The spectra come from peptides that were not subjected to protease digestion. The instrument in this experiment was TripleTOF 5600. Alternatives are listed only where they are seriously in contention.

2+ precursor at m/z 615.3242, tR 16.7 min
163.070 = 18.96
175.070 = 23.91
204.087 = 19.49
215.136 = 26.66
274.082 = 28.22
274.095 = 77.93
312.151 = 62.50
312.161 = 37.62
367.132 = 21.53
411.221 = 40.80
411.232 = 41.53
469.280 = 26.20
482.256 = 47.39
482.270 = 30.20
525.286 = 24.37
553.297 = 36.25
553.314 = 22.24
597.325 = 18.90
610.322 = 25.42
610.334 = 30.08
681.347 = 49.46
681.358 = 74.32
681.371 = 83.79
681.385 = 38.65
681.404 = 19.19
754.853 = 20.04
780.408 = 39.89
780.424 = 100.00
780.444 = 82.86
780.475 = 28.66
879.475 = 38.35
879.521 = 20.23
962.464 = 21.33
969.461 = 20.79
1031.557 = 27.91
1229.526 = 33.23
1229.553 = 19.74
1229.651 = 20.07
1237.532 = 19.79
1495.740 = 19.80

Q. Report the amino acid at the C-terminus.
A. Glycine, i.e. G.

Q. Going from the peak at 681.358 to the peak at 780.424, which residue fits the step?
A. Between the peaks lies a gap of 99.066, matching valine (V), for which the residue mass is 99.068.

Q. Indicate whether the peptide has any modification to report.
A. No, none.

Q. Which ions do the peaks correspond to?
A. 163.070 y2 +SG, 312.151 b3 +DPV, 411.221 b4 +V, 482.256 b5 +A, 553.297 b6 +A, 610.322 b7 +G, 681.358 b8 +A, 780.424 b9 +V

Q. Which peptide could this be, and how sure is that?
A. DPVVAAGAVVTSSG 99%

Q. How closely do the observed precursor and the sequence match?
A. Taking 615.3222 as the calculated m/z, the error equals +3.2 ppm.

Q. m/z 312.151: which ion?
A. That's b3 at m/z 312.151, in other words the first 3 residues (DPV), charge 1+.

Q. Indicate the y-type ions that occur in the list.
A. y2.